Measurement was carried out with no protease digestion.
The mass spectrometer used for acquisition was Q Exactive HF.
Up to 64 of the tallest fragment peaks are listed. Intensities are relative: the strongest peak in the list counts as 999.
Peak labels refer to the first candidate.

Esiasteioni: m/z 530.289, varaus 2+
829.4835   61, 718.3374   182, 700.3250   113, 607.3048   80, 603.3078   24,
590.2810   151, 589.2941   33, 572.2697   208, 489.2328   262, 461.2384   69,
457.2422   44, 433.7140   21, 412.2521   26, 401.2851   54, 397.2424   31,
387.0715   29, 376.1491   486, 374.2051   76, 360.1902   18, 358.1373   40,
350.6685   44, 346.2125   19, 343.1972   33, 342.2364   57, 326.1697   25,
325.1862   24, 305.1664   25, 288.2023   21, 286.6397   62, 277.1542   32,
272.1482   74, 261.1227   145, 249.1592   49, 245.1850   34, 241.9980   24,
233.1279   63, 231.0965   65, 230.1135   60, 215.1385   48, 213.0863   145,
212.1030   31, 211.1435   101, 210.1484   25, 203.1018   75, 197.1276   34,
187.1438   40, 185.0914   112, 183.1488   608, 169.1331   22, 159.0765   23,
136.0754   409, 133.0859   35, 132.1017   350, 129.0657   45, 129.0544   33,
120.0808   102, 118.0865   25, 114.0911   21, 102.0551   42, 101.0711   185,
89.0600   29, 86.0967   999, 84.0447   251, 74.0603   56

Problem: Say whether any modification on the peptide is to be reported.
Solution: No modifications to list.

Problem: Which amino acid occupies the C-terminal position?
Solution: L/I = leucine or isoleucine.

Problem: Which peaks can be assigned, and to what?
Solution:
T immonium 74.0603
Q-NH3 immonium 84.0447
L/I immonium 86.0967
Q immonium 101.0711
y1-H2O+ 114.0911
y1+ 132.1017
Y immonium 136.0754
internal PI-CO 183.1488
a2+ 185.0914
internal IT-CO 187.1438
internal IT-H2O 197.1276
internal PI 211.1435
internal TQ-H2O 212.1030
b2+ 213.0863
internal IT 215.1385
internal TQ 230.1135
internal PY-CO 233.1279
y2+ 245.1850
internal YI-CO 249.1592
internal PY 261.1227
internal YI 277.1542
internal ITQ-H2O 325.1862
y3+ 342.2364
internal ITQ 343.1972
b3-H2O+ 358.1373
internal PYI 374.2051
b3+ 376.1491
a4+ 461.2384
b4+ 489.2328
b5-H2O+ 572.2697
b5+ 590.2810
internal PYITQ 603.3078
b6-H2O+ 700.3250
b6+ 718.3374
y7-H2O+ 829.4835

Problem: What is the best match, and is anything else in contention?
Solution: DPYITQPII (confident)

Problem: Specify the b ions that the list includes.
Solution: b2, b3, b4, b5 and b6.

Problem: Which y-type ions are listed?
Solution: y1, y2 and y3.